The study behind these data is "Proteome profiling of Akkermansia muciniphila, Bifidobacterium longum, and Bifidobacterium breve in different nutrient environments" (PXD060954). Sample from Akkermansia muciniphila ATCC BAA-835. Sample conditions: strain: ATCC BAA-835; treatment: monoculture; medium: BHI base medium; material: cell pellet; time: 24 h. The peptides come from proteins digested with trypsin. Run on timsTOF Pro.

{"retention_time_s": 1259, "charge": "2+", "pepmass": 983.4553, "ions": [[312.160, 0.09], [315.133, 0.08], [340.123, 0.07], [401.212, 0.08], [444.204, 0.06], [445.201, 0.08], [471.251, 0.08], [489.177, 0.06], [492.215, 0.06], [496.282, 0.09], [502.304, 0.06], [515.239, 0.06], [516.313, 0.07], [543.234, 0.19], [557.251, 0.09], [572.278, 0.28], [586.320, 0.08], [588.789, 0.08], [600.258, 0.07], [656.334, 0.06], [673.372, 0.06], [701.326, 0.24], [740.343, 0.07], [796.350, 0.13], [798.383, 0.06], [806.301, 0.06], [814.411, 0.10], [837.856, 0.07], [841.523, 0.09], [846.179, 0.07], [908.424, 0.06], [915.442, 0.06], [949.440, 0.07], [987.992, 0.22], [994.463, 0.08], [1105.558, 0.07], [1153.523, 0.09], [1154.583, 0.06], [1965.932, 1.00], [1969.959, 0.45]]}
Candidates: {"DGLDAAIDSTLENYSPER": "60%"}
Matched peaks:
- 543.234: b6
- 401.212: y3
- 656.334: b7